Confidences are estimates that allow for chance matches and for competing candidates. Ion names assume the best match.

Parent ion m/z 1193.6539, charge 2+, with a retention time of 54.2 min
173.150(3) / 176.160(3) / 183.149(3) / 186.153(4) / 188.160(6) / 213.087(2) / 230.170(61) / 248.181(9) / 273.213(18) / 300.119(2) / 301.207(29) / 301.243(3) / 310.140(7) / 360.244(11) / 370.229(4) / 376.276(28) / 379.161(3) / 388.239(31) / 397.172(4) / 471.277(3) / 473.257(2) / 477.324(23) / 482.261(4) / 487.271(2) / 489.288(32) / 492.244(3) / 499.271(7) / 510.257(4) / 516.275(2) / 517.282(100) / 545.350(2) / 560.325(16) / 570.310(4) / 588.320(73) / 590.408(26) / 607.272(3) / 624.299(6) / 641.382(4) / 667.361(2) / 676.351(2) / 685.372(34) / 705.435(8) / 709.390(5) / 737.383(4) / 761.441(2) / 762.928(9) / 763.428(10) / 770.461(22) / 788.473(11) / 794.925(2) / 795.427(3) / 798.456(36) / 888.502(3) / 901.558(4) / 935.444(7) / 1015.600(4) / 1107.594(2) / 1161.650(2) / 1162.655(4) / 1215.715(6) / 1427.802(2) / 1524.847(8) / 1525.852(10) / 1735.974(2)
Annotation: 213.087 (int PD) | 230.170 (cleaved tag) | 273.213 (a1) | 300.119 (int PDS) | 301.207 (b1) | 310.140 (int PPD) | 360.244 (a2) | 370.229 (b2-H2O) | 376.276 (y1) | 388.239 (b2) | 397.172 (int PPDS) | 477.324 (y2) | 489.288 (a3) | 499.271 (b3-H2O) | 510.257 (int PPDSL) | 517.282 (b3) | 560.325 (a4) | 570.310 (b4-H2O) | 588.320 (b4) | 590.408 (y3) | 624.299 (int PPDSLN) | 667.361 (b5-H2O) | 685.372 (b5) | 705.435 (y4) | 762.928 (y12-CH4SO++) | 763.428 (y12-CH4SO++ isotope) | 770.461 (a6) | 788.473 (y5-CH4SO) | 794.925 (y12++) | 795.427 (y12++ isotope) | 798.456 (b6) | 901.558 (y6-CH4SO) | 1015.600 (y7-CH4SO) | 1107.594 (b9) | 1161.650 (precursor-CH4SO++) | 1215.715 (y9-CH4SO) | 1427.802 (y11-CH4SO) | 1524.847 (y12-CH4SO) | 1525.852 (y12-CH4SO isotope)
First choice: [TMT6plex]-ASEAPLPPDSLNIM[Oxidation]DITK[TMT6plex], 99%
Mods: a TMT 6/10/11-plex tag on the N-terminus, oxidation on M14 and a TMT 6/10/11-plex tag on K18 | Chemical formula: C99[13C]8H178N22[15N]2O34S | Mass error: +2.7 ppm | Share of listed intensity explained: 88% | Bond coverage: 11 of 17 | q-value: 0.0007 | From protein: Titin (Ttn, A2ASS6) | Residues: 22750-22767 | Species: Mus musculus

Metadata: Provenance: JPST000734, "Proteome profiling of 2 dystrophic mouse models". The sample comes from Mus musculus. Recorded for this sample: strain: C57BL/6 background; material: tibialis anterior muscle; health: mixed: healthy and Duchenne muscular dystrophy models; multiplexed genotypes: wild type, mdx, mdx52 (3 mice each); fraction: IEF fraction 17. Protease used: trypsin. Run on Q Exactive, fragmented with HCD.